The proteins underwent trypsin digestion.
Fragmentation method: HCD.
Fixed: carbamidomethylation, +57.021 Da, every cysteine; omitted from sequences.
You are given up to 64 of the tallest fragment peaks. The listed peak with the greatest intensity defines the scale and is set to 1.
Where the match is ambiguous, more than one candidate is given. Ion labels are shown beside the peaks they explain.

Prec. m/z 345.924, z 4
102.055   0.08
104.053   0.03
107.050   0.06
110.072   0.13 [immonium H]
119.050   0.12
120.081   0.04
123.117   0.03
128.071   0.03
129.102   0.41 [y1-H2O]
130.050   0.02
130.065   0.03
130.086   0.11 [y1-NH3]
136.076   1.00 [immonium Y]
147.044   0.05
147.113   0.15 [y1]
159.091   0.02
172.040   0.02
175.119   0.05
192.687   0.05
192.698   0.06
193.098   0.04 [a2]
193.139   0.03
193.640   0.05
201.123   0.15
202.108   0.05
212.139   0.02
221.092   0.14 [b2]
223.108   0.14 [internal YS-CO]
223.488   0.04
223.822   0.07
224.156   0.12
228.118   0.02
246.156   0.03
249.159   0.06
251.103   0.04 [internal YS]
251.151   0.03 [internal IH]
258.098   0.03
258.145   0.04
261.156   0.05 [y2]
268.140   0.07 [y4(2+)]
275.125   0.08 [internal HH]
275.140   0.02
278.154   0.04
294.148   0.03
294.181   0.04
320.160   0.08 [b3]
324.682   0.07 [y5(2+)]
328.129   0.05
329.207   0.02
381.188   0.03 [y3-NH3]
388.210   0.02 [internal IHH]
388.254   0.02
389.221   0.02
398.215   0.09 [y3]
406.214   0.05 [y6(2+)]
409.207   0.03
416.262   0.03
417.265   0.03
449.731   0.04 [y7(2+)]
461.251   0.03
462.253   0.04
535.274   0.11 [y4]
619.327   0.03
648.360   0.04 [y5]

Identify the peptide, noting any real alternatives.
YGVYSYIHHNK - 0.99